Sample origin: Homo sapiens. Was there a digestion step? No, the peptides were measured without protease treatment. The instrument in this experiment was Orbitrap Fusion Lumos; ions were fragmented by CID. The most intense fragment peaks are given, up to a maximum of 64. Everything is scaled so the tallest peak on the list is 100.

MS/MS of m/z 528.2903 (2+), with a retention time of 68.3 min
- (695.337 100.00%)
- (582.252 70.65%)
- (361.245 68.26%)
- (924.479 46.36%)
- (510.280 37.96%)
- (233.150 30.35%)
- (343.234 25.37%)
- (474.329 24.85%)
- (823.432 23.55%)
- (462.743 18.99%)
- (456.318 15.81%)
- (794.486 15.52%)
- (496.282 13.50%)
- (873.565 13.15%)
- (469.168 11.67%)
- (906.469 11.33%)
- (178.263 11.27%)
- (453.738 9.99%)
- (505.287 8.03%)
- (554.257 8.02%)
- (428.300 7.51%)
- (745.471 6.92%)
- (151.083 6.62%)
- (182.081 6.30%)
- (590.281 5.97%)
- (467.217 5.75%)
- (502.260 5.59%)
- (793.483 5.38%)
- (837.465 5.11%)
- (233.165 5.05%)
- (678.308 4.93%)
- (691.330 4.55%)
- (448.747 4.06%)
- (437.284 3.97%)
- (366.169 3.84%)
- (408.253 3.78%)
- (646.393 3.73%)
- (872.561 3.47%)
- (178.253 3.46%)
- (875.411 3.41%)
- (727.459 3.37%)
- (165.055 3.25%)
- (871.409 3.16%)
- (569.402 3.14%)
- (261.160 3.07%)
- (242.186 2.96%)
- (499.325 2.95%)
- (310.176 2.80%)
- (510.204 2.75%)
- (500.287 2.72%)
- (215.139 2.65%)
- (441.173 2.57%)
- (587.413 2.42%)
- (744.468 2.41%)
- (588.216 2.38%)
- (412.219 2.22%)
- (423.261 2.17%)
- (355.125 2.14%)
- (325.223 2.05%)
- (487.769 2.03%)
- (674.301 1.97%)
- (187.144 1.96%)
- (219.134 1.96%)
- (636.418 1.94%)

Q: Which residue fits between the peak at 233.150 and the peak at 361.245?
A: The gap is 128.095, which matches lysine (K), residue mass 128.095.

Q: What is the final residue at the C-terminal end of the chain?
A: That is leucine or isoleucine (L/I).

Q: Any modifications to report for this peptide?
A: Yes, it has cyclisation to pyroglutamate on the N-terminus.

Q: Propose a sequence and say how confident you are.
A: [Gln->pyro-Glu]-QENNLLKTL [near certain, 99%]

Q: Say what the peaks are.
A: 233.150 [y2 +TL]; 361.245 [y3 +K]; 474.329 [y4 +L]; 587.413 [y5 +L]; 408.253 [y7²⁺ +NN]; 355.125 [b3 +[Gln->pyro-Glu]-QEN]; 469.168 [b4 +N]; 582.252 [b5 +L]; 695.337 [b6 +L]; 823.432 [b7 +K]; 412.219 [b7²⁺]; 924.479 [b8 +T]; 462.743 [b8²⁺]; 215.139 [y2-H2O]; 343.234 [y3-H2O]; 456.318 [y4-H2O]; 569.402 [y5-H2O]; 678.308 [b6-NH3]; 906.469 [b8-H2O]; 453.738 [b8-H2O²⁺]; 441.173 [a4]; 554.257 [a5]; 242.186 [LK internal]
Probable second peptide in the scan: LFGTVILKY (2+, m/z 527.32): 182.081 [y1]; 261.160 [b2]; 310.176 [y2]; 423.261 [y3]; 744.468 [b7]; 793.483 [y7]; 872.561 [b8]